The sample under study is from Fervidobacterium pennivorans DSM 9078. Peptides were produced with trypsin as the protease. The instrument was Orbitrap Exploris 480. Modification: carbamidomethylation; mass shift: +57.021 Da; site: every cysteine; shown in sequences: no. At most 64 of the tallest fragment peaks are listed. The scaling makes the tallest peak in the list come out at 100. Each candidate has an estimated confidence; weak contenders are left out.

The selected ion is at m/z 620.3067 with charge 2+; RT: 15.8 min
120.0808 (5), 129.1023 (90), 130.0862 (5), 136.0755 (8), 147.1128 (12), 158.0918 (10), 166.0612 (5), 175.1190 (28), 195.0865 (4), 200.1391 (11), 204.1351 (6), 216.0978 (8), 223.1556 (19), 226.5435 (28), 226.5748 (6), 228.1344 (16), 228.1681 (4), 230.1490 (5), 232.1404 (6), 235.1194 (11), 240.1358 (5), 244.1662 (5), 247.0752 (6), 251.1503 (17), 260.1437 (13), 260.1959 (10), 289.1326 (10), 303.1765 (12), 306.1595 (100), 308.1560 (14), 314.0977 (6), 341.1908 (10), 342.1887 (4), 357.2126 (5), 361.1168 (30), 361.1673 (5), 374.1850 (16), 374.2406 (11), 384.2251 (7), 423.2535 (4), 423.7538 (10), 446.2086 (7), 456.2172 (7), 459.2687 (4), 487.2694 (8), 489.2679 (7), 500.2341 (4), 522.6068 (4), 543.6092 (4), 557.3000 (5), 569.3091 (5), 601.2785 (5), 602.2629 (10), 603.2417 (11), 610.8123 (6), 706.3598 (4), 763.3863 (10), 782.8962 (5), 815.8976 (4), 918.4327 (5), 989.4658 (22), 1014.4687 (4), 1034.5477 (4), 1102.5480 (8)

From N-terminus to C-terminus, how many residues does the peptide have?
11 residues long.

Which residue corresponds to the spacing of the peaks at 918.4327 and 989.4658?
Measured gap 71.0331 versus residue mass 71.0371: a match to alanine (A).

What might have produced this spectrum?
HLANGEVTDQR
Estimated confidence: 99%

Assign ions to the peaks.
y(1)-NH3	158.0918
y(1)	175.1190
a(2)	223.1556
b(2)	251.1503
y(2)	303.1765
y(6)²⁺	374.1850
y(8)	918.4327
y(9)	989.4658
y(10)	1102.5480

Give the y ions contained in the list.
y1, y2, y6, y8, y9 and y10.

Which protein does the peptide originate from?
Lysine--tRNA ligase (lysS, H9UDF1), residues 43 to 53.

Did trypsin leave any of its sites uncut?
It has none.